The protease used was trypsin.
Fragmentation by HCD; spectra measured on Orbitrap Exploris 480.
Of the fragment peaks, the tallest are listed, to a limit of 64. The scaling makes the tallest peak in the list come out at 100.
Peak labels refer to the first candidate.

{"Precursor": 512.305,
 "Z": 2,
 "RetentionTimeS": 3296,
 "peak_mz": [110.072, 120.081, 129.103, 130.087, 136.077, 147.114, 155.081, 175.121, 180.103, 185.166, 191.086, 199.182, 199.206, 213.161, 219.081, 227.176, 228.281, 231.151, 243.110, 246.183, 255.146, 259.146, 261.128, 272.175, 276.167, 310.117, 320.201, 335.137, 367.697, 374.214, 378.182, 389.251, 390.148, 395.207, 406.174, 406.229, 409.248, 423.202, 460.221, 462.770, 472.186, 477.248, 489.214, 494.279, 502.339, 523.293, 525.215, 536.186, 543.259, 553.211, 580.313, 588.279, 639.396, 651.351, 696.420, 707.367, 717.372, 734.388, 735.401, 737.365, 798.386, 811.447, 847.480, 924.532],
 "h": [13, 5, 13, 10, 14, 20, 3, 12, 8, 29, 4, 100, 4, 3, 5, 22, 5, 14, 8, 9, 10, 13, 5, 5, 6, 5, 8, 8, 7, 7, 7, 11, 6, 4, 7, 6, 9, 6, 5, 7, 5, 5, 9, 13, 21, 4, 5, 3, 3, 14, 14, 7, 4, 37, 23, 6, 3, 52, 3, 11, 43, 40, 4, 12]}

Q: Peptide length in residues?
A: 9 residues in total.

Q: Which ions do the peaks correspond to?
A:
immonium H: 110.07
y1+: 175.12
a2+: 185.17
b2+: 213.16
y2+: 276.17
int(DGH): 310.12
y5++: 320.20
y3+: 389.25
y7++: 406.23
int(LDGH): 423.20
y8++: 462.77
y4+: 502.34
y5+: 639.40
y6+: 696.42
y7+: 811.45
y8+: 924.53

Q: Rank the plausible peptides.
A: VLDGHLLTR
Confidence: confident
Other possibilities: n/a
Probably mixed in: LIM[Oxidation]AGNYVK (2+), giving y1+ 147.11, b2+ 227.18, y2+ 246.18, b3+ 374.21, y3+ 409.25, y4+ 523.29, y5+ 580.31, y6+ 651.35, y7+ 798.39